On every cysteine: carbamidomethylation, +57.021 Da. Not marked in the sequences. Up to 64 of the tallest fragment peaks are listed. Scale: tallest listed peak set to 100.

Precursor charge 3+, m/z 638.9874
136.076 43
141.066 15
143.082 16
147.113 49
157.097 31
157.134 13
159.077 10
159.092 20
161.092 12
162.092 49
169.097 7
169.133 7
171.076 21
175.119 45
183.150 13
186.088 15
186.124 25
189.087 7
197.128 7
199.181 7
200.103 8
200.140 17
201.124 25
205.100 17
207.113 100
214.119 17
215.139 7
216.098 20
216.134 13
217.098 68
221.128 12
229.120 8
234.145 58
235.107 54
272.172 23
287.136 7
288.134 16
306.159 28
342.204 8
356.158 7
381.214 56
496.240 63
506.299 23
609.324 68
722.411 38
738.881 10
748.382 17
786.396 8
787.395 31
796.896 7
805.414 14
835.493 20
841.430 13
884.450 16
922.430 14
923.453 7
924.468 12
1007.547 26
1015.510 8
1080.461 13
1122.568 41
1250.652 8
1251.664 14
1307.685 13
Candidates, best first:
1. FSANTSGKDGDLLLDFSK	0.75
Assignments:
141.066  internal-SA-H2O
147.113  y_1
159.077  internal-SA
161.092  internal-TS-CO
171.076  internal-TS-H2O
186.088  internal-AN
186.124  internal-GK
189.087  internal-TS
201.124  internal-DL-CO
207.113  a_2
216.098  internal-NT
216.134  y_2-H2O
217.098  b_2-H2O
229.120  internal-DL
234.145  y_2
235.107  b_2
287.136  internal-ANT
288.134  b_3-H2O
342.204  internal-DLL
381.214  y_3
496.240  y_4
609.324  y_5
722.411  y_6
748.382  y_14++
796.896  y_15-NH3++
805.414  y_15++
835.493  y_7
884.450  y_17++
1007.547  y_9
1080.461  b_11
1122.568  y_10
1307.685  y_12

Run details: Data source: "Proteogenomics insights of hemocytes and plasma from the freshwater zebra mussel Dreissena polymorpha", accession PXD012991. Material from Dreissena polymorpha was analysed. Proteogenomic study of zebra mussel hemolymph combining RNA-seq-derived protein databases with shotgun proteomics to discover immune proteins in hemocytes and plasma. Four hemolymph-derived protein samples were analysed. Enzymatic digestion was performed using trypsin. Acquisition was done on Q Exactive.